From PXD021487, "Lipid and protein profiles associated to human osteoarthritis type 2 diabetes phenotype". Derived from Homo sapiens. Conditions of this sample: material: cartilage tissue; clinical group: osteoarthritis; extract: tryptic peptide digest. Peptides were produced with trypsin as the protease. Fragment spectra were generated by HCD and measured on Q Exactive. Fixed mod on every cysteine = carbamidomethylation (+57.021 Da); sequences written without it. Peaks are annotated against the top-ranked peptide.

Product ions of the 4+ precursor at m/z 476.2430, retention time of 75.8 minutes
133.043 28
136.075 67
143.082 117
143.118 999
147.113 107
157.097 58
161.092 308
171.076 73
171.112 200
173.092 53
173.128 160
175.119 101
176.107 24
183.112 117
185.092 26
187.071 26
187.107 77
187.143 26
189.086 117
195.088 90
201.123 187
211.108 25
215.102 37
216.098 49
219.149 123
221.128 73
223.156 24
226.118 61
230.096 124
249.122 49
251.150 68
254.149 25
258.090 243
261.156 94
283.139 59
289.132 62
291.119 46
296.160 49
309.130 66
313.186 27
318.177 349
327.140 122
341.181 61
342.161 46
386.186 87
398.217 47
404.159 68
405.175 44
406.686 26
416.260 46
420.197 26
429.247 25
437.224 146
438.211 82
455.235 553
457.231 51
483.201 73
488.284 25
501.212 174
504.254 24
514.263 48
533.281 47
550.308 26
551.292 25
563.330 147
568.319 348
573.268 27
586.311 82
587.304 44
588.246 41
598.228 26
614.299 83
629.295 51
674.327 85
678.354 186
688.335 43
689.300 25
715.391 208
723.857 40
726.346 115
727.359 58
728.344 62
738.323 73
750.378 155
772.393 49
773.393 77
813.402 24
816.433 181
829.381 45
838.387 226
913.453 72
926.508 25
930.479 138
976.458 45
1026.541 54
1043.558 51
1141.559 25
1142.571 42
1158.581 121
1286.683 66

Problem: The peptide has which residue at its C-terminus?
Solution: Residue: lysine (K).

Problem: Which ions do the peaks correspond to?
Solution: 133.043 (imm(C(cam))), 143.118 (a2), 147.113 (y1), 157.097 (internal SP-CO), 161.092 (internal TS-CO), 171.076 (internal TS-H2O), 171.112 (b2), 185.092 (internal SP), 189.086 (internal TS), 195.088 (internal HG), 216.098 (internal NT), 221.128 (internal TF-CO), 223.156 (internal IH-CO), 230.096 (internal PC-CO), 249.122 (internal TF), 251.150 (internal IH), 254.149 (b3-H2O), 258.090 (internal PC), 261.156 (y2), 289.132 (internal CK), 309.130 (internal HGN), 318.177 (y3), 341.181 (b4-H2O), 386.186 (internal PCK), 398.217 (internal FIH), 404.159 (internal CKD), 437.224 (y4-H2O), 438.211 (y4-NH3), 455.235 (y4), 457.231 (y8-NH3++), 501.212 (internal PCKD), 551.292 (y5-NH3), 568.319 (y5), 614.299 (internal PCKDI), 715.391 (y6), 723.857 (y12++), 728.344 (internal PCKDIN), 772.393 (y13++), 816.433 (y7), 913.453 (y8-NH3), 930.479 (y8), 1026.541 (y9-NH3), 1043.558 (y9), 1141.559 (y10-NH3), 1158.581 (y10), 1286.683 (y11)

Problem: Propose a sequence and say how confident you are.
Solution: GLTSPCKDINTFIHGNK
Confidence in the match: 0.99

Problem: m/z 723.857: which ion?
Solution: The peak at m/z 723.857 is the ion y12++, which here means the last 12 residues (CKDINTFIHGNK), charge 2+.

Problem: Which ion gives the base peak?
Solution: m/z 143.118 is labelled a2, which refers to the first 2 residues (GL), charge 1+, minus CO.